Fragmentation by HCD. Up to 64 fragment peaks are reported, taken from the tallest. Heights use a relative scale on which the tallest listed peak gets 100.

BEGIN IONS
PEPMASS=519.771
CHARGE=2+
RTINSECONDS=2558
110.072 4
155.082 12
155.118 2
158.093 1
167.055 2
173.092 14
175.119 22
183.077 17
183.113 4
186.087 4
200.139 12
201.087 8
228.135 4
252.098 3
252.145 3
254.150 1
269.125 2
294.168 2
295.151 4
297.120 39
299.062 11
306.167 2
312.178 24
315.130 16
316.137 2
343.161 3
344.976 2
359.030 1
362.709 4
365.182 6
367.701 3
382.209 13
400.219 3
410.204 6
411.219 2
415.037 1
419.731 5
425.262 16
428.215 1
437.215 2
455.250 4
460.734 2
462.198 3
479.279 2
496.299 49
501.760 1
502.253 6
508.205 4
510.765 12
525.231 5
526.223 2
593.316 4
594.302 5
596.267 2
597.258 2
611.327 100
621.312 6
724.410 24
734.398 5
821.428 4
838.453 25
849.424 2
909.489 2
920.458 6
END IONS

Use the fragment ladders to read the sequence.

Taking the precursor at m/z 519.771 with its charge of 2+, we get a neutral mass of 1037.527 Da.

y ions: C-terminus first, starting mass water plus a proton (19.018):
y1 175.119: +156.101 = R
y2 312.178: +137.059 = H
y3 425.262: +113.084 = L/I
y4 496.299: +71.037 = A
y5 611.327: +115.028 = D
y6 724.410: +113.083 = L/I
y7 838.453: +114.043 = N
y8 909.489: +71.036 = A
Delta mass, final y ion to intact peptide (MH+): 129.05 = E

b ladder as read from the N-terminus, with a proton (1.007) as the base:
b2 201.087: +200.080 = a mass that would fit A + E
b3 315.130: +114.043 = N
b4 428.215: +113.085 = L/I

The sequence assigned to this spectrum is EANIDAIHR, and its computed mass is 1037.525 Da. The ladders do not distinguish L from I.

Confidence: confident, 99%
Marked peaks: 175.119 -> y1, 312.178 -> y2, 425.262 -> y3, 496.299 -> y4, 611.327 -> y5, 306.167 -> y5 2+, 724.410 -> y6, 362.709 -> y6 2+, 838.453 -> y7, 419.731 -> y7 2+, 909.489 -> y8, 455.250 -> y8 2+, 201.087 -> b2, 315.130 -> b3, 428.215 -> b4, 158.093 -> y1-NH3, 294.168 -> y2-H2O, 295.151 -> y2-NH3, 593.316 -> y5-H2O, 594.302 -> y5-NH3, 821.428 -> y7-NH3, 411.219 -> y7-NH3 2+, 183.077 -> b2-H2O, 297.120 -> b3-H2O, 410.204 -> b4-H2O, 525.231 -> b5-H2O, 596.267 -> b6-H2O, 597.258 -> b6-NH3, 173.092 -> a2, 400.219 -> a4, 510.765 -> p-H2O 2+, 186.087 -> int(AN), 200.139 -> int(NI-CO), 228.135 -> int(NI), 343.161 -> int(NID), 437.215 -> int(DAIH), 110.072 -> immonium H